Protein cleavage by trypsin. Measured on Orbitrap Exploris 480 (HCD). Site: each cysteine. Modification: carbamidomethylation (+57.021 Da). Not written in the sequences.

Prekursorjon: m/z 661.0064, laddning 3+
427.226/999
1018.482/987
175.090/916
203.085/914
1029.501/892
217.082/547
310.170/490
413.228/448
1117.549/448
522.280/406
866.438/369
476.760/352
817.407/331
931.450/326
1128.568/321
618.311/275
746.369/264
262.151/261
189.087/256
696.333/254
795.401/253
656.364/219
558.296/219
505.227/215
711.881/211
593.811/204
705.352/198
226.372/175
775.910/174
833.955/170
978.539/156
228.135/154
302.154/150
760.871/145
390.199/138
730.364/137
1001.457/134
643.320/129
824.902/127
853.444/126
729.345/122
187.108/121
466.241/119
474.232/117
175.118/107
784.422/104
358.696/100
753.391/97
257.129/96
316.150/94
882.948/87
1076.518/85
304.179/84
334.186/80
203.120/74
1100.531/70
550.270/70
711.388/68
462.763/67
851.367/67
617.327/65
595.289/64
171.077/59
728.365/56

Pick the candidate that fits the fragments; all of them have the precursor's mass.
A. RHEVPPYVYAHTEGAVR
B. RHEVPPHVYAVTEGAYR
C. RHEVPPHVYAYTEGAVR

B. Matched b and y ions by option: 5 for A, 16 for B and 14 for C.

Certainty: confident, 99%
Identified fragments: y1+ +R = 175.118, y4+ +GAY = 466.241, y5+ +E = 595.289, y6+ +T = 696.333, y7+ +V = 795.401, y8+ +A = 866.438, y9+ +Y = 1029.501, y10+ +V = 1128.568, b4+ = 522.280, b5++ +P = 310.170, b6++ +P = 358.696, b7+ +H = 853.444, b7++ = 427.226, b8++ +V = 476.760, b9++ +Y = 558.296, b10++ +A = 593.811, internal-PHV = 334.186
Probable second peptide in the scan: AMVSNAQLDNEK, charge 2, m/z 660.32; its peaks: b2+ = 203.085, b3+ = 302.154, y3+ = 390.199, y4+ = 505.227, y5+ = 618.311, y6+ = 746.369, y7+ = 817.407, y8+ = 931.450, y9+ = 1018.482, y10+ = 1117.549